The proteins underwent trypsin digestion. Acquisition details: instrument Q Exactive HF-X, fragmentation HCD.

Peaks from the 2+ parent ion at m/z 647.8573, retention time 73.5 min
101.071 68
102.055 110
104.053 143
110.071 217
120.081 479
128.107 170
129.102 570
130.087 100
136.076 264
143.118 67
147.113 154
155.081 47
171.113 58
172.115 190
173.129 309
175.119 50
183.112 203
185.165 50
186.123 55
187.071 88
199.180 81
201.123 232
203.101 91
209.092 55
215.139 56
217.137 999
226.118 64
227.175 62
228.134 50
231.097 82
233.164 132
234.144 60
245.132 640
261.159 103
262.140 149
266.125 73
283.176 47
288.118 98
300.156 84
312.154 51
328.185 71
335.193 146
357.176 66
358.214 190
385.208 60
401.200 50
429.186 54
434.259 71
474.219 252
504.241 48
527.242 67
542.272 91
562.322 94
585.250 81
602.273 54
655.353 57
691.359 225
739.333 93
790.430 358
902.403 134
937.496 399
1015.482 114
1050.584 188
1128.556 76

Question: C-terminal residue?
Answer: Residue: lysine (K).

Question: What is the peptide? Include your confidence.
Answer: MLLFVEQVTSK (confidence 0.99)

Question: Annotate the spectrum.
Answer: imm Q (101.071), imm E (102.055), imm M (104.053), imm F (120.081), y1-H2O (129.102), y1-NH3 (130.087), y1 (147.113), internal-LL-CO (199.180), a2 (217.137), internal-LL (227.175), internal-QV (228.134), internal-LF-CO (233.164), y2 (234.144), b2 (245.132), internal-LF (261.159), y3 (335.193), internal-VEQ (357.176), b3 (358.214), y4 (434.259), y5 (562.322), y6 (691.359), y7 (790.430), y8 (937.496), y9 (1050.584)
Probable co-eluting peptide: VTEGLVDVILYHQPDDK/3 at m/z 647.67, with b2 (201.123), y2 (262.140), y4 (474.219), y6 (739.333), y7 (902.403), y8 (1015.482)